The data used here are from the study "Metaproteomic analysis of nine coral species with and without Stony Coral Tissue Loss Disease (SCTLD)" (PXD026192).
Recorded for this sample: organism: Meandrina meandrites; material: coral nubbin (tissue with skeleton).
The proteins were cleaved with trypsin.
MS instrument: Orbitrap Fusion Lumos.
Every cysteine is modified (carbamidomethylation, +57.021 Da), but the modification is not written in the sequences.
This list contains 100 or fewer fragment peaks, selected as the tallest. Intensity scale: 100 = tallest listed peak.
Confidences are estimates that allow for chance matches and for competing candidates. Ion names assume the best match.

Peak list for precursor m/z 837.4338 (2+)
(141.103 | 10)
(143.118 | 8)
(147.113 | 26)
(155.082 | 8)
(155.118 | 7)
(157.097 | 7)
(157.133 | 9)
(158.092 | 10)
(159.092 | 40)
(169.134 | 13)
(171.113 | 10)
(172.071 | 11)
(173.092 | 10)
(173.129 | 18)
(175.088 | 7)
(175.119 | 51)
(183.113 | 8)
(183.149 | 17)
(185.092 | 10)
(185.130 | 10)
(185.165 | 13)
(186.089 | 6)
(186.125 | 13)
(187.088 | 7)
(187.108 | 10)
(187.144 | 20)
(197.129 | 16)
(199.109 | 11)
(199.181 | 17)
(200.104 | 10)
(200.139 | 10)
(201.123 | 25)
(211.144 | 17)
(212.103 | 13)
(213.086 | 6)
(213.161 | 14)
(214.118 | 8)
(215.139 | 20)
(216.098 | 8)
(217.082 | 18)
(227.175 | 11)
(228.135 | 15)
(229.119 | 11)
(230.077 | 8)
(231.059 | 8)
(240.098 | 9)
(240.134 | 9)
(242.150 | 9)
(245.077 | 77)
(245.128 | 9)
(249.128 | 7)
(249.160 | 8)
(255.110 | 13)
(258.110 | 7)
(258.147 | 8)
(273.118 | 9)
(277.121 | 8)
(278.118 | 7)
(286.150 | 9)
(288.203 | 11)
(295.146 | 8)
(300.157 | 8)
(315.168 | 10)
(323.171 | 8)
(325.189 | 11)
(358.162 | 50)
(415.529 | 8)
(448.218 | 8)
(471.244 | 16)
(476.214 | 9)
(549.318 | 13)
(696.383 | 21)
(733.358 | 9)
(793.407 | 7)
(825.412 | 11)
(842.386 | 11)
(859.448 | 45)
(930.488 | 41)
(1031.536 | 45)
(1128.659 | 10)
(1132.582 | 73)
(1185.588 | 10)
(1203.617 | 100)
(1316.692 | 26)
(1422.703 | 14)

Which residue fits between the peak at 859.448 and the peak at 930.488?
The difference is 71.040, which corresponds to alanine (A), residue mass 71.037.

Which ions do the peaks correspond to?
y1 (175.12); y4 (549.32); y5 (696.38); y6 (859.45); y7 (930.49); y8 (1031.54); y9 (1132.58); y10 (1203.62); y11 (1316.69); b2 (245.08); b3 (358.16); b4 (471.24); y1-17 (158.09); y2-17 (286.15); a2 (217.08); internal-AT-18 (155.08); internal-LA-28 (157.13); internal-AT (173.09); internal-LA (185.13); internal-LL-28 (199.18); internal-VQ-28 (200.14); internal-LL (227.18); internal-VQ (228.14); internal-FF (295.15)

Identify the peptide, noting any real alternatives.
* DELLATTAYFFVQR (prob. 99%)